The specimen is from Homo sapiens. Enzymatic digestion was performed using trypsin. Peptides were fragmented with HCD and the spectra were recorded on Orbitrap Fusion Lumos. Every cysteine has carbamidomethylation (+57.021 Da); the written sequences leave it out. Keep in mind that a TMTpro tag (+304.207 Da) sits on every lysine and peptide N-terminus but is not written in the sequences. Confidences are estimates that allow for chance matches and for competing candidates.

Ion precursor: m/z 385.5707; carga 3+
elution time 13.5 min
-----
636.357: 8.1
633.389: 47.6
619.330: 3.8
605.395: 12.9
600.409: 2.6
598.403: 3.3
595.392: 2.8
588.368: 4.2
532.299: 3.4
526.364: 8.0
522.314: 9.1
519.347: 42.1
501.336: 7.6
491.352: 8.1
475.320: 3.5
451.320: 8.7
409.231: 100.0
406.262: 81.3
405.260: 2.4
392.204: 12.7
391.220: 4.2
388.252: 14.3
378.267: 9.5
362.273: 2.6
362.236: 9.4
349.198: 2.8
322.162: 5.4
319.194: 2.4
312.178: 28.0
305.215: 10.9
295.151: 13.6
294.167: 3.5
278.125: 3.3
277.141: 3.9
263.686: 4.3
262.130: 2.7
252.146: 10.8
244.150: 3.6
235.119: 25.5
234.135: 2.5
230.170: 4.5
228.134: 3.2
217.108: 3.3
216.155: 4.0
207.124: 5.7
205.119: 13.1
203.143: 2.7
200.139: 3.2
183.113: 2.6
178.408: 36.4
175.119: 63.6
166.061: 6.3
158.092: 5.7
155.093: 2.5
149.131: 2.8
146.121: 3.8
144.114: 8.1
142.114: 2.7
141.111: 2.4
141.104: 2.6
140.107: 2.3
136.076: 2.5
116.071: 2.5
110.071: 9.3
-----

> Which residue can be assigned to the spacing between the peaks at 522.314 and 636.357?
The spacing of 114.043 matches asparagine (N), whose residue mass is 114.043.

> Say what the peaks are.
409.231 y3, 406.262 b1, 175.119 y1, 633.389 b3, 519.347 b2, 312.178 y2, 235.119 internal PH, 295.151 y2-NH3, 205.119 y3(2+), 605.395 a3, 392.204 y3-NH3, 305.215 tag ion, 378.267 a1, 110.071 immonium H, 522.314 y4, 636.357 y5, 491.352 a2, 501.336 b2-H2O, 158.092 y1-NH3, 207.124 internal PH-CO, 391.220 y3-H2O, 619.330 y5-NH3, 294.167 y2-H2O, 200.139 internal LN-CO, 228.134 internal LN

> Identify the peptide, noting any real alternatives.
TLNLPHR
Posterior probability: 99%

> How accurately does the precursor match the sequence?
Against the calculated m/z of 385.5704, the error is +0.9 ppm.